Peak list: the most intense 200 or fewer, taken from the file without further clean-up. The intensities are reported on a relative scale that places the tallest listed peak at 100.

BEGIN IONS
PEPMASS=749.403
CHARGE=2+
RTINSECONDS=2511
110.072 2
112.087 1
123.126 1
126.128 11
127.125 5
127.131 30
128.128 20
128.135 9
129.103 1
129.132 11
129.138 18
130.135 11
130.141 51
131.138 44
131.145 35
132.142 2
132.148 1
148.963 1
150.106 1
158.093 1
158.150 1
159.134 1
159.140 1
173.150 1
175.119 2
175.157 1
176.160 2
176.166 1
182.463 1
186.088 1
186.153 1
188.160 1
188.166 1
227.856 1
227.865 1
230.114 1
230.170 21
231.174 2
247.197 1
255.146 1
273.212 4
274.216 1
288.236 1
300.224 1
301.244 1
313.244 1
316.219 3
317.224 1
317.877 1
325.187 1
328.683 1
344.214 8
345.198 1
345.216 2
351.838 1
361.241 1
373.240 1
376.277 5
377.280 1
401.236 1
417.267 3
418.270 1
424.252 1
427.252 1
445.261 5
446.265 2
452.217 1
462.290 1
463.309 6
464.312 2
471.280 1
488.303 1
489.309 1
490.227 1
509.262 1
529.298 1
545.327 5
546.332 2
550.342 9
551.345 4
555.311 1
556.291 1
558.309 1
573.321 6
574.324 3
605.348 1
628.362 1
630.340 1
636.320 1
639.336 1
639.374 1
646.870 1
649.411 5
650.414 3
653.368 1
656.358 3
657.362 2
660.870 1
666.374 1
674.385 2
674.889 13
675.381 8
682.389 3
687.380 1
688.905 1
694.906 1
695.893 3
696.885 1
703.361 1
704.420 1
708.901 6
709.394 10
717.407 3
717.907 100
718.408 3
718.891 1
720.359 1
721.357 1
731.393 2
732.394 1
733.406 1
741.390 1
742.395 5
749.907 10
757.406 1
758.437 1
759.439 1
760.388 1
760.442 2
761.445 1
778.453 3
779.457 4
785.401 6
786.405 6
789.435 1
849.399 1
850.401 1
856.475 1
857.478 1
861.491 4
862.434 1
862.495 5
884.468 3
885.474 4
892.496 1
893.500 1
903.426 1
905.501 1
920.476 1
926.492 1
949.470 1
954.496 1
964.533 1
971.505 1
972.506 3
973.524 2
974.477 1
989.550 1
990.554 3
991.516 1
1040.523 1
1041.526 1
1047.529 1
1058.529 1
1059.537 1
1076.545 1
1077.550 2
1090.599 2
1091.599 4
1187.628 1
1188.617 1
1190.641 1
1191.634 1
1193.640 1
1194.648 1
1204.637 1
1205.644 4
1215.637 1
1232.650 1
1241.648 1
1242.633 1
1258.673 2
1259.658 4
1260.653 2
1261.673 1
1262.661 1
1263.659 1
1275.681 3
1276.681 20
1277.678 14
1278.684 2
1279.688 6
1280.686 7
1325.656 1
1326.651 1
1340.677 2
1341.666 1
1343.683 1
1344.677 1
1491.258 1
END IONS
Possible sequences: {"[TMT6plex]-NTQM[Oxidation]EVSSK[TMT6plex]": "secure"}
Mods: a TMT 6/10/11-plex tag on the N-terminus, oxidation on M4 and a TMT 6/10/11-plex tag on K9
Elemental formula: C56[13C]8H110N14[15N]2O22S
Monoisotopic mass: 1496.7910 Da
Cleavages seen: 8 of 8
Precursor neutral mass: 1496.791 Da
Explained peaks: 130.14 = tag reporter, 131.14 = tag reporter, 131.15 = tag reporter, 127.13 = tag reporter, 230.17 = intact tag, 128.13 = tag reporter, 129.14 = tag reporter, 126.13 = tag reporter, 130.14 = tag reporter, 129.13 = tag reporter, 550.34 = y3, 128.14 = tag reporter, 344.21 = b1, 786.41 = b5-64 13C, 785.40 = b5-64, 573.32 = b3, 463.31 = y2, 376.28 = y1, 649.41 = y4, 127.13 = tag reporter, 445.26 = b2, 545.33 = a3, 551.35 = y3 13C, 861.49 = y6-64, 417.27 = a2, 717.41 = precursor-64^2+, 650.41 = y4 13C, 778.45 = y5, 884.47 = b6-64, 574.32 = b3 13C, 316.22 = a1, 656.36 = b4-64, 231.17 = intact tag 13C, 132.14 = tag reporter 13C, 657.36 = b4-64 13C, 546.33 = a3 13C, 1090.60 = y8-64, 345.22 = b1 13C, 446.27 = b2 13C, 464.31 = y2 13C, 760.44 = y5-18, 377.28 = y1 13C, 418.27 = a2 13C, 132.15 = tag reporter 13C, 849.40 = b5, 989.55 = y7-64, 850.40 = b5 13C, 761.45 = y5-18 13C, 555.31 = b3-18, 971.51 = b7-64, 317.22 = a1 13C, 556.29 = b3-17, 1058.53 = b8-64, 720.36 = b4, 721.36 = b4 13C, 427.25 = b2-18

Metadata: The sample comes from Drosophila melanogaster. Sample conditions: extract: iPOND streptavidin pull-down of EdU-labelled nascent chromatin; multiplexed conditions: EdU pulse and thymidine chase replicates. Protease for the digest: trypsin. The experiment used HCD for fragmentation.